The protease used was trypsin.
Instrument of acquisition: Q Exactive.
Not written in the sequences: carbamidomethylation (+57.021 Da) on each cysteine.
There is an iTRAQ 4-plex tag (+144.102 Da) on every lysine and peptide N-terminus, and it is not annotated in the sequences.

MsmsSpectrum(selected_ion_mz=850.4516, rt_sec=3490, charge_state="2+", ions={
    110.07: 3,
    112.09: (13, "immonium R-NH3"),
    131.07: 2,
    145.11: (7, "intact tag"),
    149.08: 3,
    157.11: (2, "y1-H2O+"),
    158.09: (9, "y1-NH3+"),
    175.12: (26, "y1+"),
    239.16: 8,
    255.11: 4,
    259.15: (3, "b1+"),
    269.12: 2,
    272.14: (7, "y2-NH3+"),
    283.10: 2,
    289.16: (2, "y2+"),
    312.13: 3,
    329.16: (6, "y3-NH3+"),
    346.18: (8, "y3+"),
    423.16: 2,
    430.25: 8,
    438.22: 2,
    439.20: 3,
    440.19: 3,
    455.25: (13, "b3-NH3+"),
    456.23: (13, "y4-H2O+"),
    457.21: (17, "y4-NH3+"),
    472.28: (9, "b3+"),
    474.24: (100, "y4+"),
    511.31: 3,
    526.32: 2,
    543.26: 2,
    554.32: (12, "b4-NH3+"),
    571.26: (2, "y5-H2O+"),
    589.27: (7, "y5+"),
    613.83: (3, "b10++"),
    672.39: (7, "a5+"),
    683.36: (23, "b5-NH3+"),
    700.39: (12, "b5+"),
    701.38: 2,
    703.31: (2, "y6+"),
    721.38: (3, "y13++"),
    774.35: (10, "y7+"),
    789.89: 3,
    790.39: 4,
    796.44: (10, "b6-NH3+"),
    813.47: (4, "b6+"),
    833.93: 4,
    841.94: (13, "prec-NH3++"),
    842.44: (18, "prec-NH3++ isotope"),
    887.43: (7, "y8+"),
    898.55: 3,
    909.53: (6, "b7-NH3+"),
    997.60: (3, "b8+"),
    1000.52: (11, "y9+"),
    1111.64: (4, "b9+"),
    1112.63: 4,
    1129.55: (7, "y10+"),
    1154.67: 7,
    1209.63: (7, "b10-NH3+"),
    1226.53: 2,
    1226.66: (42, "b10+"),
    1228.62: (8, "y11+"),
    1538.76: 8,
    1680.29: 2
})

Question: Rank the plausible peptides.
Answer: NGRVEIIANDQGNR [99%]

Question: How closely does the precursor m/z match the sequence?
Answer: Computed m/z 850.4514, giving +0.2 ppm error.

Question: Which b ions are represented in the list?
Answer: b1, b3, b5, b6, b8, b9 and b10.

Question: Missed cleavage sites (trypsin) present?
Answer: 1 left uncut: after R3.